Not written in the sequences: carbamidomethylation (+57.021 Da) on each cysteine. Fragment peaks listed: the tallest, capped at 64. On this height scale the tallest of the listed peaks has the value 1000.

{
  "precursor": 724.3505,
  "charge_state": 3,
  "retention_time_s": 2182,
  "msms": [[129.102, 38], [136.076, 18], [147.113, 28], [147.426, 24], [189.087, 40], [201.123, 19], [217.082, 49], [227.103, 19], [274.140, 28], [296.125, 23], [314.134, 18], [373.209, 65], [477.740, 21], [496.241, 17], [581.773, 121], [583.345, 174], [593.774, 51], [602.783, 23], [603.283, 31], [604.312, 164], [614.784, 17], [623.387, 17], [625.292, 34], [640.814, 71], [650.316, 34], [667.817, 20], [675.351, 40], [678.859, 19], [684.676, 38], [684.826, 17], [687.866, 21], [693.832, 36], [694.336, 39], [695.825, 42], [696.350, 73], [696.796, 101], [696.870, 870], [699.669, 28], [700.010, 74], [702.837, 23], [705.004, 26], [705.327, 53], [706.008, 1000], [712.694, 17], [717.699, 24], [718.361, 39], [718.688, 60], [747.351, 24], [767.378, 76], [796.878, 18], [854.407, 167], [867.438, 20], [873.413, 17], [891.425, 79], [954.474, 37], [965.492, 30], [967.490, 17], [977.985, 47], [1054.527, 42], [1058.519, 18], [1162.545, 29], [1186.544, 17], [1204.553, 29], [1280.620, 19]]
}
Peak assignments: 129.102 (y1-H2O) | 136.076 (imm(Y)) | 147.113 (y1) | 189.087 (a2) | 217.082 (b2) | 296.125 (PES-H2O internal) | 314.134 (PES internal) | 593.774 (b12-H2O++) | 602.783 (b12++) | 603.283 (b12++ isotope) | 604.312 (y5) | 640.814 (y11++) | 650.316 (b13-H2O++) | 693.832 (b14-H2O++) | 694.336 (b14-H2O++ isotope) | 702.837 (b14++) | 767.378 (y6) | 854.407 (y7) | 873.413 (b9-H2O) | 891.425 (b9) | 967.490 (y8) | 977.985 (y18++) | 1054.527 (y9) | 1186.544 (b12-H2O) | 1204.553 (b12) | 1280.620 (y11)
Best candidate: SESGGKIMTPESLSYPSCLK (probable, 90%)
Modified residues: only the fixed ones; Theoretical neutral mass: 2170.0286 Da; Share of listed intensity explained: 27%; Cleavages seen: 8 of 19; Precursor neutral mass: 2170.030 Da

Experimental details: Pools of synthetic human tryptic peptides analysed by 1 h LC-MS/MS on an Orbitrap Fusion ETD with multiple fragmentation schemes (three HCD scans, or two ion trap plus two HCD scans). Fragmented using HCD. No biological sample was used; the peptides were synthesised.